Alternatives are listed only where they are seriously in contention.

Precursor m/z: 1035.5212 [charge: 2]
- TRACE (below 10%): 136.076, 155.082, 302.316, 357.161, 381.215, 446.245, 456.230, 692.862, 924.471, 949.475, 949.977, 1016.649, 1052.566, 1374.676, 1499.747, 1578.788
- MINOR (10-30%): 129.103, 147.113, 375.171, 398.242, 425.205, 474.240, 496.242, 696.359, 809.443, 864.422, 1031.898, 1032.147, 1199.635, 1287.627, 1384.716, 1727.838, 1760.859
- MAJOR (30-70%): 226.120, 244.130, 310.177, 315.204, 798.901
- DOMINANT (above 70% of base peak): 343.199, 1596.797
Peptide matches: {"ATAVMPDGQFKDISLADYK": 0.99}
Formula: C92H144N22O30S
Monoisotopic mass: 2069.0139 Da
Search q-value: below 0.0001
Observed mass: 2069.028 Da
Residues the ladder does not order: A1-T2, G8-Q9, S14-L15
Annotated peaks: 1596.797 y_14; 343.199 b_4; 226.120 b_3-H2O; 310.177 y_2; 315.204 a_4; 798.901 y_14²⁺; 244.130 b_3; 864.422 y_15²⁺; 1384.716 y_12; 474.240 b_5; 1727.838 y_15; 696.359 y_6; 425.205 y_3; 809.443 y_7; 496.242 y_4; 1760.859 b_17; 147.113 y_1; 1199.635 y_10; 129.103 y_1-H2O; 155.082 b_2-H2O; 446.245 a_5; 456.230 b_5-H2O; 1578.788 y_14-H2O; 949.977 y_17²⁺+i; 924.471 y_8; 1052.566 y_9; 692.862 y_12²⁺; 1374.676 b_13; 1499.747 y_13; 949.475 y_17²⁺; 136.076 immonium Y

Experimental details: Derived from Bos taurus. Experimental condition: material: in vitro matured oocytes (pool of 200). The digest was prepared with trypsin. Instrument: Q Exactive.